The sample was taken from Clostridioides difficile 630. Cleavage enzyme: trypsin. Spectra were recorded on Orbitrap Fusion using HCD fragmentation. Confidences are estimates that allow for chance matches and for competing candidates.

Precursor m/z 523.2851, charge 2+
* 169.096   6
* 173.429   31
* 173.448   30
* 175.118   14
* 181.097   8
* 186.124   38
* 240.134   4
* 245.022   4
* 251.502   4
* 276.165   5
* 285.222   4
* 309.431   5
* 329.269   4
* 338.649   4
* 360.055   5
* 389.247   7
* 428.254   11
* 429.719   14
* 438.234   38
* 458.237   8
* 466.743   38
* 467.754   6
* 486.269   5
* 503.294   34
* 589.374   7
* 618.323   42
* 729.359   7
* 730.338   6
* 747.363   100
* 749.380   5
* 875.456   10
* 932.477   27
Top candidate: LGKEDNLTR
Estimated confidence: firm
Modifications: none
Molecular formula: C43H76N14O16
Calculated monoisotopic mass: 1044.5564 Da
Error: -0.7 ppm
Cleavages seen: 8 of 8
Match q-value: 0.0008
Protein: Iron-dependent hydrogenase (CD630_08930, Q18A87)
Order not fixed by the main ion series: none
What each peak is:
- y1, 175.12
- internal-GK, 186.12
- y2, 276.17
- y3, 389.25
- b4, 428.25
- y7-NH3^2, 429.72
- y7^2, 438.23
- y8-NH3^2, 458.24
- y8^2, 466.74
- y4-NH3, 486.27
- y4, 503.29
- y5, 618.32
- y6-H2O, 729.36
- y6-NH3, 730.34
- y6, 747.36
- y7, 875.46
- y8, 932.48